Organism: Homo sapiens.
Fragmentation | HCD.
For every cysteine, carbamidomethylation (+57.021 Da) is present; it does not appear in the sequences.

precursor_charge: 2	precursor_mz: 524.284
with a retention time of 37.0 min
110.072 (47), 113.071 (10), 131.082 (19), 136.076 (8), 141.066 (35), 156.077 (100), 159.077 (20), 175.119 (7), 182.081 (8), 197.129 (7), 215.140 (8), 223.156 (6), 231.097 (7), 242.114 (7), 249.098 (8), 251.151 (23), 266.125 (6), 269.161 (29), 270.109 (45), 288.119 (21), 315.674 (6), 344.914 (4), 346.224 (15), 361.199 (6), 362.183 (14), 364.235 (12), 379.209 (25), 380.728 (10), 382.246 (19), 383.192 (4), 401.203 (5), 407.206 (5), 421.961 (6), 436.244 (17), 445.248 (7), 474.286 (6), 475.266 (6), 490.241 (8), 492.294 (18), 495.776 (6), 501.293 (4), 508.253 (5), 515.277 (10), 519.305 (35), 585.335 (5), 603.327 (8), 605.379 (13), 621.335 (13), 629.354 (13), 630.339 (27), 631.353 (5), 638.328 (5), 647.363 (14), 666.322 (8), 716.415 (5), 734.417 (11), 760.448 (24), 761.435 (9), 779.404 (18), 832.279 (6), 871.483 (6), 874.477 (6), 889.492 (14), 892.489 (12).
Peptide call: GTELQHLLH (0.99)
PTMs: none; Formula: C46H74N14O14; Calculated mass: 1046.5509 Da; Share of listed intensity explained: 75%; Bonds covered: 8 of 8; Measured neutral mass: 1046.553 Da
Annotated peaks:
- 110.072: immonium H
- 131.082: a2
- 141.066: b2-H2O
- 156.077: y1
- 159.077: b2
- 231.097: internal TE
- 251.151: y2-H2O
- 266.125: internal QH
- 269.161: y2
- 270.109: b3-H2O
- 288.119: b3
- 315.674: y5-NH3^2
- 364.235: y3-H2O
- 379.209: internal LQH
- 380.728: y6^2
- 382.246: y3
- 383.192: b4-H2O
- 401.203: b4
- 436.244: y7-H2O^2
- 445.248: y7^2
- 492.294: internal LQHL
- 495.776: y8^2
- 501.293: y4-H2O
- 508.253: internal ELQH
- 515.277: parent-H2O^2
- 519.305: y4
- 630.339: y5-NH3
- 638.328: a6
- 647.363: y5
- 666.322: b6
- 760.448: y6
- 779.404: b7
- 871.483: y7-H2O
- 874.477: b8-H2O
- 889.492: y7
- 892.489: b8